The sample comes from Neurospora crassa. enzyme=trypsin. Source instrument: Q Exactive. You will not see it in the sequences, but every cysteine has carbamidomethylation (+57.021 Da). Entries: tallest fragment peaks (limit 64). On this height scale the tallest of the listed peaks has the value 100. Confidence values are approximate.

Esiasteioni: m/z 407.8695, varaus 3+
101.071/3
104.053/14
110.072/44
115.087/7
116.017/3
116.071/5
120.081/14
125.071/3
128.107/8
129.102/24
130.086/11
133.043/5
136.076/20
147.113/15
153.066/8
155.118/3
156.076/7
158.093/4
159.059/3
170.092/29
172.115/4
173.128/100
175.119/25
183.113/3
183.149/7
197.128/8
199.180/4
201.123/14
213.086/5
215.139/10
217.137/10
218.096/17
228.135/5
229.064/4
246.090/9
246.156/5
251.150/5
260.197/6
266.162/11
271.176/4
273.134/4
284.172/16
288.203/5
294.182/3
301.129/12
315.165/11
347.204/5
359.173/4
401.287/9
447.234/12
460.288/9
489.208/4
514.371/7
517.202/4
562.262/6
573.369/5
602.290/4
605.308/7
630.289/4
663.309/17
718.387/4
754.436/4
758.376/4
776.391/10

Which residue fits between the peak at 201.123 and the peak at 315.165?
The gap equals 114.042 and corresponds to asparagine (N), which has a residue mass of 114.043.

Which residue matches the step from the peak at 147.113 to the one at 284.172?
That is a gap of 137.059, so it matches histidine (H) (residue mass 137.059).

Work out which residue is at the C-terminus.
Lysine, written K.

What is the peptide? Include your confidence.
* SLNMLTDYHK (prob. 0.99)

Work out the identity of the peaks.
M immonium	104.053
H immonium	110.072
y1-H2O	129.102
y1-NH3	130.086
Y immonium	136.076
y1	147.113
a2	173.128
b2-H2O	183.113
int(LT-H2O)	197.128
b2	201.123
int(LT)	215.139
int(NM-CO)	218.096
int(LN)	228.135
int(NM)	246.090
y2-H2O	266.162
int(YH-CO)	273.134
y2	284.172
int(YH)	301.129
b3	315.165
int(LNM)	359.173
y3	447.234
int(TDYH)	517.202
y4	562.262
y5	663.309
y6-H2O	758.376
y6	776.391

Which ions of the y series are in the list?
y1, y2, y3, y4, y5 and y6.

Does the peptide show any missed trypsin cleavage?
No missed cleavages.

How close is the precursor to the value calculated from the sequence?
Calculation gives m/z 407.8693, hence an error of +0.6 ppm.

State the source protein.
4-aminobutyrate aminotransferase (NCU08998, U9W589), residues 86 to 95.